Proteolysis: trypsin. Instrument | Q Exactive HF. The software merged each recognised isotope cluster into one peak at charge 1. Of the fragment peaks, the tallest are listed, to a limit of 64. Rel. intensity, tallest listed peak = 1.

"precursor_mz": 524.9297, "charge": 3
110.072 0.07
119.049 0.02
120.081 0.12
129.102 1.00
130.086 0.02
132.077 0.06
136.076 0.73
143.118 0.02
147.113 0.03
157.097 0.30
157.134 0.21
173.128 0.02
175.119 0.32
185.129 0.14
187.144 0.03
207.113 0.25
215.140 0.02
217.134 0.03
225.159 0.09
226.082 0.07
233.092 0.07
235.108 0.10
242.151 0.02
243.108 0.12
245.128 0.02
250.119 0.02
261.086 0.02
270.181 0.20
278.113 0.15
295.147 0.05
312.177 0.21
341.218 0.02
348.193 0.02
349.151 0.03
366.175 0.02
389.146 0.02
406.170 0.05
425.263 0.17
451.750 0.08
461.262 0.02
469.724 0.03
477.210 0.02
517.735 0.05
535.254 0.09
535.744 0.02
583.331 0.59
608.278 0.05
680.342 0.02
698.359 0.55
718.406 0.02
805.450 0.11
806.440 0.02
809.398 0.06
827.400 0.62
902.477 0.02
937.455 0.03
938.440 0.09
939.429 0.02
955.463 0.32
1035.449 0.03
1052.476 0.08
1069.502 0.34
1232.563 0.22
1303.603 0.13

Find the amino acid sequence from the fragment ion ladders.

At charge 3+, a precursor m/z of 524.9297 gives a neutral mass of 1571.767 Da.

The y-ion series, read from the C-terminus, with a start of 19.018 (water plus a proton):
y1 175.119: +156.101 = R
y2 312.177: +137.058 = H
y3 425.263: +113.086 = L/I
y5 583.331: +158.068 = a gap that could be A + S, or G + T
y6 698.359: +115.028 = D
y7 827.400: +129.041 = E
y8 955.463: +128.063 = Q
y9 1069.502: +114.039 = N
y10 1232.563: +163.061 = Y
y11 1303.603: +71.040 = A
Mass difference, last y ion to MH+: 269.17 = a gap that could be L/I + R

b series, read from the N-terminus, starting from a proton (1.007):
b(n) 157.097: +156.090 = a gap that could be R, or G + V
b(n) 270.181: +113.084 = L/I
b(n) 341.218: +71.037 = A

Result: <gap 156.090>LAYNQED<gap 158.068>LHR, incomplete where a mass is shown. L stands for leucine or isoleucine, which have the same mass.

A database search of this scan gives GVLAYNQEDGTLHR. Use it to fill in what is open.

156.090 = GV (calculated 156.090)
158.068 = GT (calculated 158.069)
Its calculated mass is 1571.769 Da, and the precursor gives 1571.767.

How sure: 99%
Explained peaks:
mz,ion
175.119,y1+
312.177,y2+
425.263,y3+
583.331,y5+
698.359,y6+
827.400,y7+
955.463,y8+
1069.502,y9+
535.254,y9++
1232.563,y10+
1303.603,y11+
157.097,b2+
270.181,b3+
341.218,b4+
680.342,y6-H2O+
937.455,y8-H2O+
938.440,y8-NH3+
469.724,y8-NH3++
1052.476,y9-NH3+
608.278,y10-NH3++
129.102,a2+
157.134,internal LA-CO
185.129,internal LA
187.144,internal TL-CO
207.113,internal AY-CO
215.140,internal TL
235.108,internal AY
243.108,internal NQ
250.119,internal YN-CO
278.113,internal YN
348.193,internal LAY
349.151,internal AYN
406.170,internal YNQ
477.210,internal AYNQ
110.072,imm(H)
136.076,imm(Y)